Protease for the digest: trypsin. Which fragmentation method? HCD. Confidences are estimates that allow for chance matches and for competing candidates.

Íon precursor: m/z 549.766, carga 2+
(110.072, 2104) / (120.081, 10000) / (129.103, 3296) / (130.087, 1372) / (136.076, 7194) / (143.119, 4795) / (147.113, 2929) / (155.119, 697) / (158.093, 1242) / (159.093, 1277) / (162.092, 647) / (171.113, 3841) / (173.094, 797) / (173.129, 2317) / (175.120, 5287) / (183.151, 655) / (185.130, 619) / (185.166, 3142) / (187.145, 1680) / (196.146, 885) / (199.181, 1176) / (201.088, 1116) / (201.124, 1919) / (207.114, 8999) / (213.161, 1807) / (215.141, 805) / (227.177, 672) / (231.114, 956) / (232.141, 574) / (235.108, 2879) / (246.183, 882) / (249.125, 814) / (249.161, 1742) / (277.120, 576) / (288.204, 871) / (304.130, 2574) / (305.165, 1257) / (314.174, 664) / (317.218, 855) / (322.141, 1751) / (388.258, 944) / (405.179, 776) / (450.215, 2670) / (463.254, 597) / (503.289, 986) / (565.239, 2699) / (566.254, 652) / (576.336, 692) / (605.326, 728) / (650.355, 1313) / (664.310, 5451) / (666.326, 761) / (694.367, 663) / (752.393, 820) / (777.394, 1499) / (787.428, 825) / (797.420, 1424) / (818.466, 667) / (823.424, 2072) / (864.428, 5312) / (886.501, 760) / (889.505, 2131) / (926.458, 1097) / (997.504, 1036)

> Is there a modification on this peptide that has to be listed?
No modifications to list.

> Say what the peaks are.
175.120: y(1) +R, 232.141: y(2) +G, 450.215: y(4) +MS, 565.239: y(5) +D, 664.310: y(6) +V, 777.394: y(7) +I, 864.428: y(8) +S, 235.108: b(2) +SF, 322.141: b(3) +S, 158.093: y(1)-NH3, 304.130: b(3)-H2O, 207.114: a(2), 173.129: internal SI-CO, 185.166: internal IV-CO, 201.124: internal SI, 213.161: internal IV, 120.081: imm. F

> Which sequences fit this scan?
SFSIVDMSGR
Est. probability: 99%
Likely interfering peptide: VAEFFDAAVK (2+), giving 147.113: y(1), 171.113: b(2), 246.183: y(2), 317.218: y(3), 388.258: y(4), 650.355: y(6), 797.420: y(7), 997.504: y(9)